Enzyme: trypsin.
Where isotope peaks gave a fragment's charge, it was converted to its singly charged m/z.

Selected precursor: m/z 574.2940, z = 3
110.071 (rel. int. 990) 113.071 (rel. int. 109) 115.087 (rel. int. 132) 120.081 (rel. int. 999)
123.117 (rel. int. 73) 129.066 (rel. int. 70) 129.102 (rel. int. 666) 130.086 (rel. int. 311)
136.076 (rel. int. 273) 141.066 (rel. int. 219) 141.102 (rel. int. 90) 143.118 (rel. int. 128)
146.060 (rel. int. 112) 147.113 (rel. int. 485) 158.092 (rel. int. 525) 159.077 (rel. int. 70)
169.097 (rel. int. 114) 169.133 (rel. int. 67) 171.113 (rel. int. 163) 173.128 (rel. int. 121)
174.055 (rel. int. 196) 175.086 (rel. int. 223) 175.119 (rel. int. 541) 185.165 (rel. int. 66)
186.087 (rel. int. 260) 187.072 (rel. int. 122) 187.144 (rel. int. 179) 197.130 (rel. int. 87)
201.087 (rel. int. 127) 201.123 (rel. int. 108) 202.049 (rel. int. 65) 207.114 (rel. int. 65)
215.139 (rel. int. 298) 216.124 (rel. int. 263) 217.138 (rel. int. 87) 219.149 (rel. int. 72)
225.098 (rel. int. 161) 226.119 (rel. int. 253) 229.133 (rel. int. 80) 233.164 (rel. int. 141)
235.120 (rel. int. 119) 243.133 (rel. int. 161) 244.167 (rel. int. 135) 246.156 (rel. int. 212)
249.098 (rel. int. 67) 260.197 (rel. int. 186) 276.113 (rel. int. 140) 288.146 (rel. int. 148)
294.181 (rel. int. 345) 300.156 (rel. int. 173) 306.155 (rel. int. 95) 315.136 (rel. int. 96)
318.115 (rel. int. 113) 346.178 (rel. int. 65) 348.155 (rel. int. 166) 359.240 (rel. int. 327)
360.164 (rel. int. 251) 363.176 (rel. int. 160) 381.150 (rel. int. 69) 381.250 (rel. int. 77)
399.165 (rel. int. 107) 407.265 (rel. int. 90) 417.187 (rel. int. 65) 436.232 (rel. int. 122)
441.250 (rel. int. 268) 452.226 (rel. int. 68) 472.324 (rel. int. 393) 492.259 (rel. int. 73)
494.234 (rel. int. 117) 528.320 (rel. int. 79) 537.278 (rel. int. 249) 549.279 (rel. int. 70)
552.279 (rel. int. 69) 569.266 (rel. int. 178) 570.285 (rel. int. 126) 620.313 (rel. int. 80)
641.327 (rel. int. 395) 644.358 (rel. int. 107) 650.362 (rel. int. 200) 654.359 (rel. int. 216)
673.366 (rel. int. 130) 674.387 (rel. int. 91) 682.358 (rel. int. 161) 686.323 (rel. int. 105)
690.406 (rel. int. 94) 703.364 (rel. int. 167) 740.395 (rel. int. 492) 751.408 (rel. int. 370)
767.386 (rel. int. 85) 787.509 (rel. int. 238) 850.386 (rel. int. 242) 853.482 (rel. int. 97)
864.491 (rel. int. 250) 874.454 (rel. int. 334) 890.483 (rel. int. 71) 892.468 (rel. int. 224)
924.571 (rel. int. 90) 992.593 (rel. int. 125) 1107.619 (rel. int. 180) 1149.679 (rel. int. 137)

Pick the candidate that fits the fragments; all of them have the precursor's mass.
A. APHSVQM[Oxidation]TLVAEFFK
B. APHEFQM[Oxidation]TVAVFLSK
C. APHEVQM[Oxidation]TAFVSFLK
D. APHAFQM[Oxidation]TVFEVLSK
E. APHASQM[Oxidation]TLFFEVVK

(A)

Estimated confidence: secure, 99%
Identified fragments: imm. H (110.07), imm. F (120.08), y1-H2O (129.10), y1-NH3 (130.09), a2 (141.10), y1 (147.11), b2 (169.10), b3-H2O (288.15), y2 (294.18), internal VAE (300.16), b3 (306.16), internal AEF (348.16), y3 (441.25), internal HSVQ (452.23), b5 (492.26), internal PHSVQ (549.28), y4-H2O (552.28), y4 (570.29), b6 (620.31), y5 (641.33), y6 (740.40), b8-H2O (850.39), y7 (853.48)